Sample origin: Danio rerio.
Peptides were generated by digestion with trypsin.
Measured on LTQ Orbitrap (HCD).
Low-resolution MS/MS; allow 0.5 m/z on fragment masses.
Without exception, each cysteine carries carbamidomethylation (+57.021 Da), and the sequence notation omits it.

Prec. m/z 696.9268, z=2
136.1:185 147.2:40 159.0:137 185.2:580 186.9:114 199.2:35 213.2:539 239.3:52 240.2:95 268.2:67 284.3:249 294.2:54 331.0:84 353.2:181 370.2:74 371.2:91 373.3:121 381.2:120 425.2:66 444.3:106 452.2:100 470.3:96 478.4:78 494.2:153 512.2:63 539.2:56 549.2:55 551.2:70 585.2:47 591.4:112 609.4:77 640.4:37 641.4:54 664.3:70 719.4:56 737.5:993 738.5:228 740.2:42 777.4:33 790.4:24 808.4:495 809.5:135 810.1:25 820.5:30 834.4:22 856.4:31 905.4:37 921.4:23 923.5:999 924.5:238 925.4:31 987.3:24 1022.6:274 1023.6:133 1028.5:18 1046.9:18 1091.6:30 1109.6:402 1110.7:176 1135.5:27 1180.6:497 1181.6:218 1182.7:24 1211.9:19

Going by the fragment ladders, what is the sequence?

Precursor record: m/z 696.9268 | charge 2+ | neutral mass 1391.839 Da.

y ions: C-terminus first, starting mass water plus a proton (19.018):
y1 147.2: +128.2 = K/Q
y3 373.3: +226.1 = a gap consistent with E + P, or L/I + L/I
y4 444.3: +71.0 = A
y6 640.4: +196.1 = a gap consistent with P + V
y7 737.5: +97.1 = P
y8 808.4: +70.9 = A
y9 923.5: +115.1 = D
y10 1022.6: +99.1 = V
y11 1109.6: +87.0 = S
y12 1180.6: +71.0 = A
From the end of the y ladder to the whole peptide (MH+): 212.2 = a gap consistent with D + P, or L/I + V

b series read N-terminus first; origin at a proton (1.007):
b2 213.2: +212.2 = a gap consistent with D + P, or L/I + V
b3 284.3: +71.1 = A
b4 371.2: +86.9 = S
b5 470.3: +99.1 = V
b6 585.2: +114.9 = D

From these steps alone: {212.2}ASVDAP{196.1}A{226.1}(K/Q).

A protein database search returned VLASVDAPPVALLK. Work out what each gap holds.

The gap of 212.2 is VL, calculated 212.152.
The gap of 196.1 is PV, calculated 196.121.
The gap of 226.1 is LL, calculated 226.168.
Whole peptide: calculated 1391.839 Da, measured 1391.839.

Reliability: 99%
Marked peaks: 923.5: y9 | 737.5: y7 | 185.2: a2 | 213.2: b2 | 1180.6: y12 | 808.4: y8 | 1109.6: y11 | 1022.6: y10 | 284.3: b3 | 924.5: y9 isotope | 738.5: y7 isotope | 1181.6: y12 isotope | 353.2: b4-H2O | 1110.7: y11 isotope | 809.5: y8 isotope | 1023.6: y10 isotope | 373.3: y3 | 444.3: y4 | 452.2: b5-H2O | 470.3: b5 | 371.2: b4 | 719.4: y7-H2O | 585.2: b6 | 147.2: y1 | 905.4: y9-H2O | 640.4: y6 | 1091.6: y11-H2O | 790.4: y8-H2O